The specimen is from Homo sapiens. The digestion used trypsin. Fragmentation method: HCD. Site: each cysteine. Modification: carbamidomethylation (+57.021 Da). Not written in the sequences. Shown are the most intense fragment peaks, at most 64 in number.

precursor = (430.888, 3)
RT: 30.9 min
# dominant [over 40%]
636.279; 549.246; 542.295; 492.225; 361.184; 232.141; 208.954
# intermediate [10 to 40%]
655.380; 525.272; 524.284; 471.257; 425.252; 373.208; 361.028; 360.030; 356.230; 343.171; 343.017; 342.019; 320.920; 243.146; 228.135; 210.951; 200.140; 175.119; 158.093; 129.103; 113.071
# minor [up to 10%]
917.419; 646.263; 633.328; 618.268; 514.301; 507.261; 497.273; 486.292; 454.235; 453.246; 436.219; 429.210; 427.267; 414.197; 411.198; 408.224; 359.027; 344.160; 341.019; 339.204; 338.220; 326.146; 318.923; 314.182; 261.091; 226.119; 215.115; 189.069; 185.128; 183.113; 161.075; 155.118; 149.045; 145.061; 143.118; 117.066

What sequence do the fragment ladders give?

The precursor at m/z 430.888, charge 3+, has a neutral mass of 1289.642 Da.

y series, C-terminal residue first, counted from water plus a proton (19.018):
y1 175.119: +156.101 = R
y2 232.141: +57.022 = G
y3 361.184: +129.043 = E
y4 492.225: +131.041 = M
y5 549.246: +57.021 = G
y6 636.279: +87.033 = S
From the last y ion to the intact peptide (MH+): 654.37 = residues not identified by this step

In the b series, reading runs from the N-terminus and begins at a proton (1.007):
b2 243.146: +242.139 = possibly E + L/I, or K + N
b3 356.230: +113.084 = L/I
b4 471.257: +115.027 = D
b5 542.295: +71.038 = A
b6 655.380: +113.085 = L/I

These steps get as far as {242.139}LDALSGMEGR, leaving the gaps open. Any L could be I.

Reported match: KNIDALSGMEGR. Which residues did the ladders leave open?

Gap 242.139 -> KN (242.138)
Peptide mass: 1289.640 Da (calculated).

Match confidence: 99%
Peak annotations: 113.071 (b2-18^2+), 117.066 (int(SG-28)), 145.061 (int(SG)), 158.093 (y1-17), 161.075 (int(GM-28)), 175.119 (y1), 185.128 (int(AL)), 189.069 (int(GM)), 200.140 (int(NI-28)), 215.115 (y2-17), 226.119 (b2-17), 228.135 (int(NI)), 232.141 (y2), 243.146 (b2), 261.091 (int(ME)), 338.220 (b3-18), 339.204 (b3-17), 343.171 (y3-18), 344.160 (y3-17), 356.230 (b3), 361.184 (y3), 414.197 (int(NIDA)), 453.246 (b4-18), 454.235 (b4-17), 471.257 (b4), 492.225 (y4), 514.301 (a5), 524.284 (b5-18), 525.272 (b5-17), 542.295 (b5), 549.246 (y5), 618.268 (y6-18), 636.279 (y6), 655.380 (b6), 917.419 (y9-18)